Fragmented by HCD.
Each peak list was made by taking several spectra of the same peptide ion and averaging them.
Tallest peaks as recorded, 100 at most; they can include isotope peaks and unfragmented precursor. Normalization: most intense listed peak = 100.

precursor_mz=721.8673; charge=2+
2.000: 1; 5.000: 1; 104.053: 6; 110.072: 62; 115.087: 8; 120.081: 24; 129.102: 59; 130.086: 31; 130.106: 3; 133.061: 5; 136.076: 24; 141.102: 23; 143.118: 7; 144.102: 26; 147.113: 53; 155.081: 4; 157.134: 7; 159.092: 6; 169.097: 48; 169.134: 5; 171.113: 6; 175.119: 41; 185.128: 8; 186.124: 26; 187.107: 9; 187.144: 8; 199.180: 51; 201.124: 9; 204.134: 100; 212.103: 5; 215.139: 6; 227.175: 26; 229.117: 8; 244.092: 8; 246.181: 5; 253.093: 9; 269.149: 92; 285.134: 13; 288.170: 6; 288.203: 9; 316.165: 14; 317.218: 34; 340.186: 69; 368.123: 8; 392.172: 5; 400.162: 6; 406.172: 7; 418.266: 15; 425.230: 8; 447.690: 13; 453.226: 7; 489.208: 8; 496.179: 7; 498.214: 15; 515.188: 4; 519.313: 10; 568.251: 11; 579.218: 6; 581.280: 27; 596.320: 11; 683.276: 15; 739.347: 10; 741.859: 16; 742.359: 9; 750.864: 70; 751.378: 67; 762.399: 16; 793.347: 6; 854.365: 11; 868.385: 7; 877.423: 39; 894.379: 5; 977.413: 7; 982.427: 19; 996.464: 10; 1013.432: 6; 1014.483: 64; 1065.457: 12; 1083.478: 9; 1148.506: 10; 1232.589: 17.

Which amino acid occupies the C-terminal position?
Lysine, i.e. K.

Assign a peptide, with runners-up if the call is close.
1. LPAFHDDQTTLGK, almost certain

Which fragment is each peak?
y2 at 204.134, y9 at 1014.483, immonium H at 110.072, y1-H2O at 129.102, y1 at 147.113, y8 at 877.423, y3 at 317.218, y1-NH3 at 130.086, y10^2+ at 581.280, y2-H2O at 186.124, immonium F at 120.081, y11 at 1232.589, y7 at 762.399, y4 at 418.266, int. PAFHDD at 683.276, int. PAF at 316.165, int. PAFHD at 568.251, y9-H2O at 996.464, y5 at 519.313, y2-NH3 at 187.107, int. HDD at 368.123, int. PAFH at 453.226, int. HDDQ at 496.179, int. FHD at 400.162, int. FHDD at 515.188, y1-H2O M+1 at 130.106

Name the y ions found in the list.
y1, y2, y3, y4, y5, y7, y8, y9, y10 and y11.